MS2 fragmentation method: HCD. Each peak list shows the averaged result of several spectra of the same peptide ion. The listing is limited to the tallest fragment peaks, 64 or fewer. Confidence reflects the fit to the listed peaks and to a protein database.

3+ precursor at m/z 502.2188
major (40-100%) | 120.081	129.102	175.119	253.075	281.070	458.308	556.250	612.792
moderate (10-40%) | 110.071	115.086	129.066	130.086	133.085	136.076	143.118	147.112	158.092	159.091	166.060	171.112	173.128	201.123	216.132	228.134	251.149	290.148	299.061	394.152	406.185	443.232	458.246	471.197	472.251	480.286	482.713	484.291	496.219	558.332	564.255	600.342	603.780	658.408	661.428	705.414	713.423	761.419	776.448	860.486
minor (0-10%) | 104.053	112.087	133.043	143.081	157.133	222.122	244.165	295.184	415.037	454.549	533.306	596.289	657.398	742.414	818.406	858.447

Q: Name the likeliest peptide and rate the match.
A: C[Pyro-carbamidomethyl]HLFREDGTAC[Carbamidomethyl]R
How sure: secure

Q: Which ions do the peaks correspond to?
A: {"110.071": "H immonium", "112.087": "R-NH3 immonium", "120.081": "F immonium", "133.043": "C(cam) immonium", "158.092": "y1-NH3", "175.119": "y1", "251.149": "internal-HL", "253.075": "a2", "281.070": "b2", "394.152": "b3", "406.185": "y3", "454.549": "y11(3+)", "471.197": "b7(2+)", "482.713": "y8(2+)", "496.219": "p-H2O(3+)", "556.250": "y9(2+)", "564.255": "y5", "612.792": "y10(2+)"}